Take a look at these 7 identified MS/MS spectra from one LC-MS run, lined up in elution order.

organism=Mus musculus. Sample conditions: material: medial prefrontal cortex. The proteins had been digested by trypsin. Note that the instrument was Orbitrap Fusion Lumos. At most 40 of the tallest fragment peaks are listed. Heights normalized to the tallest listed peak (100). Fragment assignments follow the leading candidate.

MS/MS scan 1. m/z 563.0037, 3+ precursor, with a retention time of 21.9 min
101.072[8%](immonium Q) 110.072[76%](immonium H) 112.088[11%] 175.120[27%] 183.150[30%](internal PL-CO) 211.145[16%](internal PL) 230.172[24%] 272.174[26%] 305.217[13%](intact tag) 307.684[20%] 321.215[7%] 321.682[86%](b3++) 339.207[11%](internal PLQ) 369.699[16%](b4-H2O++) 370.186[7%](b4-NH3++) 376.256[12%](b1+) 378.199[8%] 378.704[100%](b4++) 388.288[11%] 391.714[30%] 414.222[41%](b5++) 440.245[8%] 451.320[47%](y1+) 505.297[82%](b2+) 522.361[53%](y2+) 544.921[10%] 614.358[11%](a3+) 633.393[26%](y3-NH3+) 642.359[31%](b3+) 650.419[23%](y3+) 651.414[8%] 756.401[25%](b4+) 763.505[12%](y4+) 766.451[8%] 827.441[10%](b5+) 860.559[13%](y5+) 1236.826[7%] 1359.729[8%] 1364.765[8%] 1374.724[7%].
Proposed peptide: (+304.21)-AEHNAPLQAK(+304.21) [high]
Theoretical neutral mass: 1685.9710 Da
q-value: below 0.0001
Protein's organism: Mus musculus

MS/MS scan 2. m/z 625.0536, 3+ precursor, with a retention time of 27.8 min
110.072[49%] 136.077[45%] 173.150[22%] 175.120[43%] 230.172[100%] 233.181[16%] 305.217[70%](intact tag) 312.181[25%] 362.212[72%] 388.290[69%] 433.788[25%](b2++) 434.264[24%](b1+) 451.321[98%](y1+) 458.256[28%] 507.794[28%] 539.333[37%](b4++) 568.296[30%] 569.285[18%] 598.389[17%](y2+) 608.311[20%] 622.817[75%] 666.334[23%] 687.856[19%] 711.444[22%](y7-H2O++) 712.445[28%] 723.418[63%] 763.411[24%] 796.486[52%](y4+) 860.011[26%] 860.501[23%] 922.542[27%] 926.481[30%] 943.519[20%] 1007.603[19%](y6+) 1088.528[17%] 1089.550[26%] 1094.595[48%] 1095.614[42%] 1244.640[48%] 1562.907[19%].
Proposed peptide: (+304.21)-EK(+304.21)PNPTFK(+304.21) [very high]
Theoretical neutral mass: 1872.1291 Da
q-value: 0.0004
Protein's organism: Mus musculus

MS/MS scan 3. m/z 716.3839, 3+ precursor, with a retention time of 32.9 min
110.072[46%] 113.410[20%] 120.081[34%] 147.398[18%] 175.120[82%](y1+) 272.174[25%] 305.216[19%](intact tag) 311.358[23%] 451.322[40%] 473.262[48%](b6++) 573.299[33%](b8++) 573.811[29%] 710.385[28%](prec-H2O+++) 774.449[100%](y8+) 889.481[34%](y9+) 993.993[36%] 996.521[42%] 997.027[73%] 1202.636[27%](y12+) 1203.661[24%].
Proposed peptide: (+304.21)-RGSQPDAELDGAGTSLLR [high]
Theoretical neutral mass: 2146.1303 Da
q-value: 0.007
Protein's organism: Mus musculus

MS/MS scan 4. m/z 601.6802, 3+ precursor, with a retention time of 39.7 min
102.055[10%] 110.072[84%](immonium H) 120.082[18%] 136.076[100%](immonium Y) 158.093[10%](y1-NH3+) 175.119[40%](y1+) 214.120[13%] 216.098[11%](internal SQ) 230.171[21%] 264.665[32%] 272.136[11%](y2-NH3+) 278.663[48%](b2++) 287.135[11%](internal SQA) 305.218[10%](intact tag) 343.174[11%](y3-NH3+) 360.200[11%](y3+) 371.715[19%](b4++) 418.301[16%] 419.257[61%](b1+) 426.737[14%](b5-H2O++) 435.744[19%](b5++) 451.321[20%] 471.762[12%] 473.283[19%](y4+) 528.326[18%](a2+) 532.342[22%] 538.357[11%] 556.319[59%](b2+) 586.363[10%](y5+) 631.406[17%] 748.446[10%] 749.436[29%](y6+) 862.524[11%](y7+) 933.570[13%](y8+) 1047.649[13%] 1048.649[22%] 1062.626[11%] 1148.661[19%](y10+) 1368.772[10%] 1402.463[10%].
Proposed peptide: (+304.21)-NHVSQAIYLLANR [very high]
Theoretical neutral mass: 1802.0124 Da
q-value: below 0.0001
Protein's organism: Mus musculus

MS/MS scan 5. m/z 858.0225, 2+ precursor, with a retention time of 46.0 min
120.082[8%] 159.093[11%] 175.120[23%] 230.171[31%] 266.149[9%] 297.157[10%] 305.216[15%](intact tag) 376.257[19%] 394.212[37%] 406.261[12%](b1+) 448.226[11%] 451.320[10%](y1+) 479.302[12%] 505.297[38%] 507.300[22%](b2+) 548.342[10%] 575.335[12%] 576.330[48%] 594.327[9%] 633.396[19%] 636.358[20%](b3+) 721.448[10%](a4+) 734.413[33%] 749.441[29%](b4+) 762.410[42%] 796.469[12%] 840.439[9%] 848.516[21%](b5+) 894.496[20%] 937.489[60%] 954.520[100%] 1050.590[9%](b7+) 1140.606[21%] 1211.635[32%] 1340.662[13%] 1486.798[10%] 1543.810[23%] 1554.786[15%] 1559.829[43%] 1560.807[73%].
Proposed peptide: (+304.21)-TTELVMATLK(+304.21) [high]
Theoretical neutral mass: 1714.0196 Da
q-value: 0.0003
Protein's organism: Mus musculus
Apparently also in the isolation window: (+304.21)-AEAWPPAQISWR (2+, m/z 858.47): 175.12 = y1+ | 505.30 = b2+ | 576.33 = b3+ | 762.41 = b4+ | 954.52 = y8+ | 1140.61 = y9+ | 1211.64 = y10+

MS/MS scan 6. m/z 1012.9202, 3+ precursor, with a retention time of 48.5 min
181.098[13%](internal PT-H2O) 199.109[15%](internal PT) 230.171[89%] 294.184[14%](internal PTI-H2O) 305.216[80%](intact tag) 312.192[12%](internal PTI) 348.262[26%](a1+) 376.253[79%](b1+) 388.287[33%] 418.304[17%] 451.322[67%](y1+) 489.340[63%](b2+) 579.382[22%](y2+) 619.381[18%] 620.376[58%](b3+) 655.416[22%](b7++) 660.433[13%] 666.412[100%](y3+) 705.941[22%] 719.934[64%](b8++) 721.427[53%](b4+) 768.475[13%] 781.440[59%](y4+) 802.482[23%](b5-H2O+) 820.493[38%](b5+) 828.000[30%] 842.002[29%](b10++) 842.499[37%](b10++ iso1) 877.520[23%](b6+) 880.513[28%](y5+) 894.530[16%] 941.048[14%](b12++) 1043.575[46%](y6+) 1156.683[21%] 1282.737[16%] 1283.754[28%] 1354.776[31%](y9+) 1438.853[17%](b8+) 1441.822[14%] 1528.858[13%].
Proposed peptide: (+304.21)-ALMTVGK(+304.21)EPFPTIYVDSQK(+304.21) [very high]
Theoretical neutral mass: 3035.7187 Da
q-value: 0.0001
Protein's organism: Mus musculus

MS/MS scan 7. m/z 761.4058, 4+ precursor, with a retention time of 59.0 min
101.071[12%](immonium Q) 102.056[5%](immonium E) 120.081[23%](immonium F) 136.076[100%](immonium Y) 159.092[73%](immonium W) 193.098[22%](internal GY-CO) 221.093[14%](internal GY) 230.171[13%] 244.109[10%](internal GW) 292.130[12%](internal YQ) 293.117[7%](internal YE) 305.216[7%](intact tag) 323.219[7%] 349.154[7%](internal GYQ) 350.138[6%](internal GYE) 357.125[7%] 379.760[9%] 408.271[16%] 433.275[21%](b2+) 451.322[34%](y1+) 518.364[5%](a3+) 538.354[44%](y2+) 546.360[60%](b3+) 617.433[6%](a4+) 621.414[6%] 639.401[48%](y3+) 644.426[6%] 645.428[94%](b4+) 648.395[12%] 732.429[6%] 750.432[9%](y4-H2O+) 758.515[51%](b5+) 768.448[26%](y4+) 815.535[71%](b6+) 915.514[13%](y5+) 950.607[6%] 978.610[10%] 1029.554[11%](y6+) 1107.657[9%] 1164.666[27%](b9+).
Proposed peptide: (+304.21)-GALVLGYEGWLAGYQMNFETSK(+304.21) [very high]
Theoretical neutral mass: 3041.5818 Da
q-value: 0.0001
Protein's organism: Mus musculus